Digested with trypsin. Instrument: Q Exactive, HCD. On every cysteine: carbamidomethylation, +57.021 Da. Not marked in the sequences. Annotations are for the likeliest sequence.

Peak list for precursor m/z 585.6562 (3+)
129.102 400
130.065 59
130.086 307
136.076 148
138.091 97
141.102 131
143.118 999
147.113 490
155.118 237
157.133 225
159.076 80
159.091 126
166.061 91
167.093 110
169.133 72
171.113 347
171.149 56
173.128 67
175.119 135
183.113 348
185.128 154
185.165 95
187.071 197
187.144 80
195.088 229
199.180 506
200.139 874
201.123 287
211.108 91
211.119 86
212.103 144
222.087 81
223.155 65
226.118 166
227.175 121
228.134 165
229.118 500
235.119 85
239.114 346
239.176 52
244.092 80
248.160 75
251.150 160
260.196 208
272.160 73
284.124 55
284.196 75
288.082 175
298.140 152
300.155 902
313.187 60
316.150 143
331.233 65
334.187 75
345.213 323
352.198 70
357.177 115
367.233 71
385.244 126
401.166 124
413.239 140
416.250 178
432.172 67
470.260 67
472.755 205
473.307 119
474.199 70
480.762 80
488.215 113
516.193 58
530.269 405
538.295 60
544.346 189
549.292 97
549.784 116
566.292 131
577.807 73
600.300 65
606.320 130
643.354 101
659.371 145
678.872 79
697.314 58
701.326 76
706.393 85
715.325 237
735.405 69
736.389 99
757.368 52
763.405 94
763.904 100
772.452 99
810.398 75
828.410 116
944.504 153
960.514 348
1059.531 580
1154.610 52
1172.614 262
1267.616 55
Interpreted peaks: y1 +K (147.113); y2 +T (248.160); y3 +P (345.213); y4 +A (416.250); y5 +K (544.346); y6 +D (659.371); y7 +I (772.452); y9 +GD (944.504); y9^2 (472.755); y10 +N[+0.9840] (1059.531); y10^2 (530.269); y11 +L (1172.614); y12^2 +I (643.354); y13^2 +A (678.872); y14^2 +D (736.389); b2 +GI (171.113); b3 +I (284.196); b5 +DA (470.260); y1-H2O (129.102); y1-NH3 (130.086); y11-H2O (1154.610); y11-H2O^2 (577.807); a2 (143.118); internal-N[+0.9840]GD (288.082); internal-IDA (300.155); internal-LN[+0.9840]GD (401.166); internal-IIDA (413.239)
Candidate: GIIDAILN[+0.9840]GDIDKAPTK - 99%
Formula: C77H131N19O27 | Calculated monoisotopic mass: 1753.9462 Da | Mass error: +0.3 ppm | Intensity explained: 41% | Bond coverage: 14 of 16 | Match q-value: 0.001